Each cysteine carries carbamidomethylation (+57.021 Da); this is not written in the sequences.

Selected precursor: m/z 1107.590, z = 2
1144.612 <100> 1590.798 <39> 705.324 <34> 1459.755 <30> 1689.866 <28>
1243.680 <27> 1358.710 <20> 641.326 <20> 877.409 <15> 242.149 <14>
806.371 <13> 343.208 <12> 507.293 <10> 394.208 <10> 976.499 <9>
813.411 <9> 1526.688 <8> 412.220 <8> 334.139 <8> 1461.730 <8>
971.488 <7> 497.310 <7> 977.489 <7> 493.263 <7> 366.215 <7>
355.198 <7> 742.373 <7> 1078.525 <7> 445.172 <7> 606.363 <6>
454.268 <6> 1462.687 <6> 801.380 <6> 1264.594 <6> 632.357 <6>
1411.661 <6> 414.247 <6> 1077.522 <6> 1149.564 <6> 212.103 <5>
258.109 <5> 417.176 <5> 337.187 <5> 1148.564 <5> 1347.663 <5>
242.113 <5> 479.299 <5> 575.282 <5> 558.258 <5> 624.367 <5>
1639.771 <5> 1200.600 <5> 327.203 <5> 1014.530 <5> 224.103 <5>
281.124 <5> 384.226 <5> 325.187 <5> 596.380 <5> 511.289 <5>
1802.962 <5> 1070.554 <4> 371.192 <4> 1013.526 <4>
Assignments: y3 343.208; y4 414.247; y6 632.357; y12 1144.612; y13 1243.680; y14 1358.710; y15 1459.755; y16 1590.798; y17 1689.866; y18 1802.962; b4 325.187; b5 412.220; b7 624.367; b10 971.488; b11 1070.554; y21-18^2 1013.526; b5-18 394.208; b6-18 507.293; b7-18 606.363; a5 384.226; a7 596.380; internal GPG 212.103; internal PGS-18 224.103; internal PGS 242.113; internal PGSI 355.198; internal PGSIV 454.268
Leading candidate: IGPGSIVMTDVPAGSTVFAAPAR
Certainty: good
Competing matches: -
Modifications: none | Elemental formula: C98H160N26O30S | Monoisotopic mass: 2213.1514 Da | Explained intensity: 56% | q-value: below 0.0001 | Source protein: Serine O-acetyltransferase (FRAAL6257, Q0RCE5) | Position in protein: 204-226 | Protein's organism: Frankia alni | Neutral mass: 2213.165 Da | Order taken from the database: I1-G4, P12-V17, F18-A19, P21-R23
Likely interfering peptide: IQEGFLDFDATVATPDQM(+15.99)AK [z=2] - b2 242.149; b3 371.192; b5 575.282; y6 705.324; y7 806.371; y8 877.409; y10 1077.522; y11 1148.564

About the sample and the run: Source species: Frankia alni ACN14a. Sample conditions: strain: ACN14a. Digested with trypsin. Spectra from Q Exactive.